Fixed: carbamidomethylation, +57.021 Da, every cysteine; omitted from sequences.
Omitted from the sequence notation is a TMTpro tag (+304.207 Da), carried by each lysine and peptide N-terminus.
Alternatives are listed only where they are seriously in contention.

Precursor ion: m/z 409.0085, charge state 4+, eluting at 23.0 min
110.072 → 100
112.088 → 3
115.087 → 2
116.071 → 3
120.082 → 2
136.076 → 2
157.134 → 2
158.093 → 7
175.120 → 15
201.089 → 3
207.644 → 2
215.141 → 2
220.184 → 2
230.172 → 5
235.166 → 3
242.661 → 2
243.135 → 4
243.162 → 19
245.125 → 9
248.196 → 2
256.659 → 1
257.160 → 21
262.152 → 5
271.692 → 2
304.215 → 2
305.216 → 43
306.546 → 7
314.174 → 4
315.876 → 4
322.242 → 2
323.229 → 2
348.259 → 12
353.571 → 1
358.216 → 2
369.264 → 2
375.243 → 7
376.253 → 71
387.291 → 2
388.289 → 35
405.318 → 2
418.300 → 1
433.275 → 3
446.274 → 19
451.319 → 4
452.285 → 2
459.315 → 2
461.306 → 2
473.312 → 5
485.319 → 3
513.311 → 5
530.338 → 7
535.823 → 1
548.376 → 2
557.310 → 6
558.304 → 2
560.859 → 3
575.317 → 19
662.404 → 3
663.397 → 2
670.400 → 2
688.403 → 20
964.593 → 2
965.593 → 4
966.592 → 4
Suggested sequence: AHKLEAISR (secure, 99%)
PTMs: only the fixed ones
Calculated mass: 1631.9968 Da
Mass error: +4.9 ppm
Matched intensity: 71%
Backbone bonds with an ion: 7 of 8
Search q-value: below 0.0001
Precursor neutral mass: 1632.005 Da
Peak annotations:
110.072 → 100 [Imm-H]
112.088 → 3 [Imm-R-NH3]
115.087 → 2 [?]
116.071 → 3 [?]
120.082 → 2 [?]
136.076 → 2 [?]
157.134 → 2 [?]
158.093 → 7 [y1-NH3]
175.120 → 15 [y1]
201.089 → 3 [EA internal]
207.644 → 2 [?]
215.141 → 2 [LE-CO internal]
220.184 → 2 [?]
230.172 → 5 [?]
235.166 → 3 [?]
242.661 → 2 [?]
243.135 → 4 [LE internal]
243.162 → 19 [?]
245.125 → 9 [y2-NH3]
248.196 → 2 [?]
256.659 → 1 [?]
257.160 → 21 [b2^2]
262.152 → 5 [y2]
271.692 → 2 [?]
304.215 → 2 [?]
305.216 → 43 [whole tag]
306.546 → 7 [?]
314.174 → 4 [LEA internal]
315.876 → 4 [b3^3]
322.242 → 2 [?]
323.229 → 2 [?]
348.259 → 12 [a1]
353.571 → 1 [b4^3]
358.216 → 2 [?]
369.264 → 2 [?]
375.243 → 7 [?]
376.253 → 71 [b1]
387.291 → 2 [?]
388.289 → 35 [?]
405.318 → 2 [?]
418.300 → 1 [?]
433.275 → 3 [?]
446.274 → 19 [y4]
451.319 → 4 [?]
452.285 → 2 [?]
459.315 → 2 [?]
461.306 → 2 [?]
473.312 → 5 [b3^2]
485.319 → 3 [a2]
513.311 → 5 [b2]
530.338 → 7 [?]
535.823 → 1 [?]
548.376 → 2 [?]
557.310 → 6 [y5-H2O]
558.304 → 2 [?]
560.859 → 3 [y7^2]
575.317 → 19 [y5]
662.404 → 3 [?]
663.397 → 2 [?]
670.400 → 2 [?]
688.403 → 20 [y6]
964.593 → 2 [?]
965.593 → 4 [?]
966.592 → 4 [?]

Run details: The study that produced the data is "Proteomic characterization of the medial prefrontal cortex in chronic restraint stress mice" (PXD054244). This one is from Mus musculus. Conditions of this sample: material: medial prefrontal cortex. Protease used: trypsin. Acquisition instrument: Orbitrap Fusion Lumos.